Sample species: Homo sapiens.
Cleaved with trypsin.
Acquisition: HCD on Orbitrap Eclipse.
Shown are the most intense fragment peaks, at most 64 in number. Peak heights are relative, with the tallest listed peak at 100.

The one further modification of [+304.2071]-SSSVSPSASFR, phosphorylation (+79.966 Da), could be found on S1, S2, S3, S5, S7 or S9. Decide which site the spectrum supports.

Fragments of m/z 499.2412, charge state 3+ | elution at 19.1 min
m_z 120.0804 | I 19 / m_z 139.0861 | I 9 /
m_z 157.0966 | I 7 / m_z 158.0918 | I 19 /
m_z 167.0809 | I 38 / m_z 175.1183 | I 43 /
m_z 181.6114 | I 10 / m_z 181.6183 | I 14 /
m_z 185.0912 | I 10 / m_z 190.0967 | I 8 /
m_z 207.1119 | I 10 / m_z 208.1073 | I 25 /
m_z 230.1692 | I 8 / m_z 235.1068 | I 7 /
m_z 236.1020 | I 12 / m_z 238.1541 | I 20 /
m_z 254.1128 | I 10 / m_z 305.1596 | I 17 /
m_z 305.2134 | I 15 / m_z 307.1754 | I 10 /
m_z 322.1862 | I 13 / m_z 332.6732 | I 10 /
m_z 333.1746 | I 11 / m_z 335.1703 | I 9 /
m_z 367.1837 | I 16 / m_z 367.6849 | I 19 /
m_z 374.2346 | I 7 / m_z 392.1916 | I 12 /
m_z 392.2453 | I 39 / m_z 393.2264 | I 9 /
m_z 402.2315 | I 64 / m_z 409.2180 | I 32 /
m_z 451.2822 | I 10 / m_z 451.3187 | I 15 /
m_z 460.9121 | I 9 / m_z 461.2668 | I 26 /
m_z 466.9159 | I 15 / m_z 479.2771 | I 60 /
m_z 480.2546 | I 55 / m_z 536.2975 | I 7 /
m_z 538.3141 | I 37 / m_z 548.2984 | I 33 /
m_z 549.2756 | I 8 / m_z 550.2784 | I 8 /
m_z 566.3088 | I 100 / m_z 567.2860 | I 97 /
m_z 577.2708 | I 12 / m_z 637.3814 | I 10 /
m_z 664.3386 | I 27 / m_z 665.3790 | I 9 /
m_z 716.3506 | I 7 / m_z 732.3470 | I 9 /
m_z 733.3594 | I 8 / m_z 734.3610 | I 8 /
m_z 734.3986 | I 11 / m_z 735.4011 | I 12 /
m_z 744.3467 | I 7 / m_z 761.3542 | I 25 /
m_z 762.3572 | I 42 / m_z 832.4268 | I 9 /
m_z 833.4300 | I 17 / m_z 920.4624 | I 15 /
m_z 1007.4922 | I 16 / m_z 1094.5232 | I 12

It sits on S5: [+304.2071]-SSSVS[+79.9663]PSASFR. b3+ at 566.3088 and b4+ at 665.3790: consistent with S5, not with S3. S5, not S7, is consistent with y6++ at 332.6732, y5+ at 567.2860 and y6+ at 664.3386. The ion evidence from b2+ at 479.2771, b3+ at 566.3088 and b4+ at 665.3790 matches a modified S5 and not a modification on S2.

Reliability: 99%
Annotated peaks: 566.3088 b3+, 567.2860 y5+, 479.2771 b2+, 480.2546 y4+, 175.1183 y1+, 392.2453 b1+, 167.0809 internal PS-H2O, 538.3141 a3+, 548.2984 b3-H2O+, 409.2180 y3+, 664.3386 y6+, 461.2668 b2-H2O+, 120.0804 immonium F, 158.0918 y1-NH3+, 305.1596 y2-NH3+, 367.1837 y7-H3PO4++, 305.2134 intact tag, 322.1862 y2+, 392.1916 y3-NH3+, 734.3986 b5-H3PO4+, 451.2822 a2+, 185.0912 internal PS, 207.1119 internal SF-CO, 637.3814 a4+, 332.6732 y6++, 832.4268 y8-H3PO4+, 665.3790 b4+, 549.2756 y5-H2O+, 733.3594 y7-H3PO4+, 235.1068 internal SF, 157.0966 internal PS-CO